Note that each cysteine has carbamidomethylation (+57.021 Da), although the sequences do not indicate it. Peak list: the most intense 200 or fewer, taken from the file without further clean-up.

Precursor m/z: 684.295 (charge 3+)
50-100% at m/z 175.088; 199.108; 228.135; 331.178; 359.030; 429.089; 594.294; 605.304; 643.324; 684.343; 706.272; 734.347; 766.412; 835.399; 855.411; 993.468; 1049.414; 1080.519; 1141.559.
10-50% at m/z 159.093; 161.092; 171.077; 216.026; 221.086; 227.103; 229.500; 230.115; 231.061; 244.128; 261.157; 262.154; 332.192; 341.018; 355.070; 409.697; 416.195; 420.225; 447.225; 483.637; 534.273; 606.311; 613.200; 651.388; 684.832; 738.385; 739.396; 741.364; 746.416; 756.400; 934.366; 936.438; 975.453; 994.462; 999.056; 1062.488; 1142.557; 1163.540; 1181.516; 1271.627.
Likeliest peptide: KDDEM(+15.99)ALDDFNFFDANK (high, 99%)
Calculated monoisotopic mass: 2049.8626 Da
Share of listed intensity explained: 21%
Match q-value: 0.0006
Precursor neutral mass: 2049.863 Da
Order not fixed by the main ion series: K1-D2, D3-A6, L7-D8, N16-K17
Fragment annotation: 171.077 b3-H2O 2+, 227.103 b2-NH3, 244.128 b2, 261.157 y2, 332.192 y3, 447.225 y4, 594.294 y5, 706.272 b6, 741.364 y6, 855.411 y7, 934.366 b8, 1049.414 b9

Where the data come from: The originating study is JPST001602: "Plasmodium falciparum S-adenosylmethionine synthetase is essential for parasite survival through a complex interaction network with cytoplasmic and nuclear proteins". Conditions of this sample: organism: Plasmodium falciparum; strain: NF54; extract: streptavidin pull-down of biotinylated proteins; method: nanoLC-MS/MS Orbitrap Exploris 480 DDA positive mode. The sample was digested using trypsin. These are HCD spectra.